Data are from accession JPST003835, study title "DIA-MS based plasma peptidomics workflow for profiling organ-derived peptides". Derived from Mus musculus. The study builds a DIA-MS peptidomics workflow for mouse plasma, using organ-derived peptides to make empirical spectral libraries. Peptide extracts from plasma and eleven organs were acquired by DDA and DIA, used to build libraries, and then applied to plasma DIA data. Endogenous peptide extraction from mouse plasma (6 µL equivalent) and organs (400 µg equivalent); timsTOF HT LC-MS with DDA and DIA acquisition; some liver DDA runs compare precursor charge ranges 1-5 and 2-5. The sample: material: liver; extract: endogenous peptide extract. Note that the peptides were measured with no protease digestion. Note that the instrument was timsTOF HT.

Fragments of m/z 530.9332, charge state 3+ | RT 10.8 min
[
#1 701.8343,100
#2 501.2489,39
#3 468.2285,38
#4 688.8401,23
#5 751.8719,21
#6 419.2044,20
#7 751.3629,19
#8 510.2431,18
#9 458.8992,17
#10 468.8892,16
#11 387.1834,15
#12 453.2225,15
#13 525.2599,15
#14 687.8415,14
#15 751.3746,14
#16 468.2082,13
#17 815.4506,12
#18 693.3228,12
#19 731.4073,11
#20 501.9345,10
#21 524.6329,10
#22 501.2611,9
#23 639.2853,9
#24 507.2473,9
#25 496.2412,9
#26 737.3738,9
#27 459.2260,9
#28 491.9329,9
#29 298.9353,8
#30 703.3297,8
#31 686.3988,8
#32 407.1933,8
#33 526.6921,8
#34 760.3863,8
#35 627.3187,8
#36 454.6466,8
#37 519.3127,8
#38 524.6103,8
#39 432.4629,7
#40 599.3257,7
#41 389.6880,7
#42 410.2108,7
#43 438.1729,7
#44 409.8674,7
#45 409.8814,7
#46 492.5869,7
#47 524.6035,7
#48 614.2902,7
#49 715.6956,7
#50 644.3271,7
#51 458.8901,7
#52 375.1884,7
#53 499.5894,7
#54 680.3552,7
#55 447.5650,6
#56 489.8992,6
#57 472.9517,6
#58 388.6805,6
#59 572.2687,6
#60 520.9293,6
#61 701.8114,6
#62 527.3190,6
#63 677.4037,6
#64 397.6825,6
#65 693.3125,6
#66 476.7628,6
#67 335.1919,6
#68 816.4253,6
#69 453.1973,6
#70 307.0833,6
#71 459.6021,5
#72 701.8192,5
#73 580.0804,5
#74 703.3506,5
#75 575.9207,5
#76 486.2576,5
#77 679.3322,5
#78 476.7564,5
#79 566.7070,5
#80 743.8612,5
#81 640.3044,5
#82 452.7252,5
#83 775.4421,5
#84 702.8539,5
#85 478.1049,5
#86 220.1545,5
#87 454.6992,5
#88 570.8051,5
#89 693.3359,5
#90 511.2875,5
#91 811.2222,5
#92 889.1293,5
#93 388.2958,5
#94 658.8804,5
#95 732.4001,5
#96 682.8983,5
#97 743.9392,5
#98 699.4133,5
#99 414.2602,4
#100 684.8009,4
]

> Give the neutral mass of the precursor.
1589.778 Da. Working: subtract the proton mass 1.00728 from the m/z, then multiply by 3.

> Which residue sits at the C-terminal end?
A = alanine.

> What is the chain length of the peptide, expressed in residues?
The peptide is 13 residues long.

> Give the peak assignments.
ion	m/z
b11^2	701.83
b12^2	751.36
b4	510.24
parent-NH3^3	525.26
b11-NH3^2	693.32
b5	639.29
y6	686.40
b6^2	388.68
y6-NH3^2	335.19
b7^2	453.20
y8^2	476.76
y12-NH3^2	743.86

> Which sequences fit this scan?
* SRHEEHERPPFVA - confident

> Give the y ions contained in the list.
y6 and y8.

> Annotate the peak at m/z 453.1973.
Ion b7^2 is the peak at m/z 453.1973: the first 7 residues (SRHEEHE), charge 2+.